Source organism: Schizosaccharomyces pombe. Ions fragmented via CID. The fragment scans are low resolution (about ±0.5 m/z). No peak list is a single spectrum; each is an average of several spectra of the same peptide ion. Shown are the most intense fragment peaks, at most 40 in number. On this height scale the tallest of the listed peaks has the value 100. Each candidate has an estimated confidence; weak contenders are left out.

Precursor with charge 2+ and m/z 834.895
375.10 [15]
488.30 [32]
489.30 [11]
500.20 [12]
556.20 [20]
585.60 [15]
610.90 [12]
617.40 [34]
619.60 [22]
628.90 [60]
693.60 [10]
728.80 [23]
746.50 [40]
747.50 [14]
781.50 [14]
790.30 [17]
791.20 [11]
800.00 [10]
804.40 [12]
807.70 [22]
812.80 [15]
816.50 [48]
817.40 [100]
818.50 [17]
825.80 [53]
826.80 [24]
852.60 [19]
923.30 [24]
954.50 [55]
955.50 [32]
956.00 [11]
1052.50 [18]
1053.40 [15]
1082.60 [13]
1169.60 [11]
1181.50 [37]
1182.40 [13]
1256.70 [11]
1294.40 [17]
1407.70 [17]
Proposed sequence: Q(-17.03)TAESSQHAEEILSR [confident, 99%]
Mods: cyclisation to pyroglutamate on Q1
Calculated monoisotopic mass: 1667.7751 Da
Backbone bonds with an ion: 12 of 14
From protein: Kinetochore protein spc24 (spc24, Q9UST6)
Organism: Schizosaccharomyces pombe
Annotated peaks: y(3) 375.10, y(4) 488.30, y(5) 617.40, y(6) 746.50, y(7) 817.40, y(8) 954.50, y(9) 1082.60, y(10) 1169.60, y(10)++ 585.60, y(11) 1256.70, y(11)++ 628.90, y(12)++ 693.60, y(13)++ 728.80, b(5) 500.20, b(8) 852.60, b(9) 923.30, b(10) 1052.50, b(11) 1181.50, b(12) 1294.40, b(13) 1407.70, precursor-H2O++ 825.80, y(4) isotope 489.30, y(6) isotope 747.50, y(7) isotope 818.50, y(8) isotope 955.50, b(10) isotope 1053.40, b(11) isotope 1182.40